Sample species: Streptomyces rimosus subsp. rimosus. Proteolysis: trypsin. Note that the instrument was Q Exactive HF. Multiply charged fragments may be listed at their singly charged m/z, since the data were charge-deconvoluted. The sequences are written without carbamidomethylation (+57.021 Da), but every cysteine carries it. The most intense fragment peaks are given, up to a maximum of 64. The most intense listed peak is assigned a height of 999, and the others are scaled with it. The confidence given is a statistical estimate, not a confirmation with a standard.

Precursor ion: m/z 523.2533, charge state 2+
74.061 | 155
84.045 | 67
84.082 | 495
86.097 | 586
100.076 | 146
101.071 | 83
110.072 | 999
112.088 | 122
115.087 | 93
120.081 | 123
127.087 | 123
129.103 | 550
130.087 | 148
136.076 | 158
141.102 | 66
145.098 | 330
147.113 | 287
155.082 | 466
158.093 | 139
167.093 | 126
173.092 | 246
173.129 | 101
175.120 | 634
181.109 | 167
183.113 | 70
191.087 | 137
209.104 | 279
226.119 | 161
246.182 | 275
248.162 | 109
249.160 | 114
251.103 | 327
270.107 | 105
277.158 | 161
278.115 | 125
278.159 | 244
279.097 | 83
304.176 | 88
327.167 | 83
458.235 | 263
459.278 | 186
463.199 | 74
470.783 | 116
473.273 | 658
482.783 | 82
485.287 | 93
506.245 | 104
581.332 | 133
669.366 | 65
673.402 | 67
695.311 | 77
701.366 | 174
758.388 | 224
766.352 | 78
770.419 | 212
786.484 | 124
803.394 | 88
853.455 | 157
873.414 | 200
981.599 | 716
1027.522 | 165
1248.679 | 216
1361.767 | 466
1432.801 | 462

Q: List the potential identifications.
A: ATDGPMPQTK, probability 99%

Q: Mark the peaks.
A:
ion	m/z
y4	473.273
y1-H2O	129.103
imm. K-NH3	84.082
b2-H2O	155.082
a2	145.098
y1	147.113
b2	173.092
y7	758.388
y8	873.414
y6	701.366
imm. T	74.061
y1-NH3	130.087
y2	248.162
b3-H2O	270.107
internal PQT	327.167
imm. Q	101.071
imm. Q-NH3	84.045

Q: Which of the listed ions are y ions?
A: y1, y2, y4, y6, y7 and y8.